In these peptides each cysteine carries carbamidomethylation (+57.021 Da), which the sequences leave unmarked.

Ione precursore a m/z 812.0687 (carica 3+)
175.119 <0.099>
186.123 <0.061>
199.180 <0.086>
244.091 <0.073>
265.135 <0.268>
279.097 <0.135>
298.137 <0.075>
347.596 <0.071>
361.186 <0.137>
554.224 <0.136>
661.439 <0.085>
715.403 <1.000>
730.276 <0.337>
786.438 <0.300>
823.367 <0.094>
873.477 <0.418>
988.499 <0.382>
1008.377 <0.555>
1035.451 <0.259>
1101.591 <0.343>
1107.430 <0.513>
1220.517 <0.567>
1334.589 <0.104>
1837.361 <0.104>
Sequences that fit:
1. HYDEGQYDVLIIDSAPTGTALR: 0.90
Bond coverage: 10 of 21 | Neutral mass: 2433.184 Da | Order taken from the database: H1-Q6, Y7-D8, P16-L21
Peaks accounted for: 715.403 is y7, 1220.517 is b10, 1008.377 is b8, 1107.430 is b9, 873.477 is y9, 988.499 is y10, 1101.591 is y11, 730.276 is b6, 786.438 is y8, 554.224 is b9^2, 279.097 is int(YD), 175.119 is y1

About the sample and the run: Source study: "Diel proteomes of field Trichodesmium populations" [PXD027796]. Conditions of this sample: organism: Trichodesmium; material: colonies of mixed morphology; setting: open ocean surface, subtropical Atlantic; extract: SDS protein extract, tryptic digest. The protease used was trypsin. Instrument for these spectra: Q Exactive HF.